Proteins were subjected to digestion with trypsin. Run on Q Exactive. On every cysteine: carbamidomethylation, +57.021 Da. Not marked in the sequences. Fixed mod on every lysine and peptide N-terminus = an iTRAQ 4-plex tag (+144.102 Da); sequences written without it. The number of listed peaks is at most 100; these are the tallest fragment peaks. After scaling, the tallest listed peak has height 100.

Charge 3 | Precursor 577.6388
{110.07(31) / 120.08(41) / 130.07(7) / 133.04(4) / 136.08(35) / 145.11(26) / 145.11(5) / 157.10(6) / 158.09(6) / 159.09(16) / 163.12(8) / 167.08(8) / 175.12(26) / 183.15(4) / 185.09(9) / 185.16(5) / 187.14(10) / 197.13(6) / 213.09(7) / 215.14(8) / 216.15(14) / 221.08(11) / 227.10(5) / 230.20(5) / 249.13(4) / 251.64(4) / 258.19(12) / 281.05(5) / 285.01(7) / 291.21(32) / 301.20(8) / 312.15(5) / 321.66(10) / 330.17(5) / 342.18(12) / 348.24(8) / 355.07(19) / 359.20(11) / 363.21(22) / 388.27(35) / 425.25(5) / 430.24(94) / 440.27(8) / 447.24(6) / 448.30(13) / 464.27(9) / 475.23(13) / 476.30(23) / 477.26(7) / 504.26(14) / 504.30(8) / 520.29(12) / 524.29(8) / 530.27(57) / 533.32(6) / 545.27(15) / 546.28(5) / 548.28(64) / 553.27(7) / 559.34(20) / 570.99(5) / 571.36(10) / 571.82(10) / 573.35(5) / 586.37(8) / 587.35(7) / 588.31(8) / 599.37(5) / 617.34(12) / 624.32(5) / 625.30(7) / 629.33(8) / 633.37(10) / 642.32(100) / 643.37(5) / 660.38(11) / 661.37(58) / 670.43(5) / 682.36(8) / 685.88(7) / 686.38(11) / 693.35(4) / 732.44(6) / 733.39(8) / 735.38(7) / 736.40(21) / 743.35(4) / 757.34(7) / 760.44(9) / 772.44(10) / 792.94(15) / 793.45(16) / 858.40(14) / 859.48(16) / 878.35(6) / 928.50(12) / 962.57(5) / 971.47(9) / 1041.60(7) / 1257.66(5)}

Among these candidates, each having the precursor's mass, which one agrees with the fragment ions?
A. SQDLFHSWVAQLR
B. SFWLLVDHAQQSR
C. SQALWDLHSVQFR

Chosen: A (SQDLFHSWVAQLR).

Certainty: 95%
Fragment annotation: y7 2+ (430.24); imm. F (120.08); imm. H (110.07); y1 (175.12); cleaved tag (145.11); imm. W (159.09); y7 (859.48); b3 (475.23); y6 (772.44); y5 (586.37); b4 (588.31); b5 (735.38); y1-NH3 (158.09); a3 (447.24)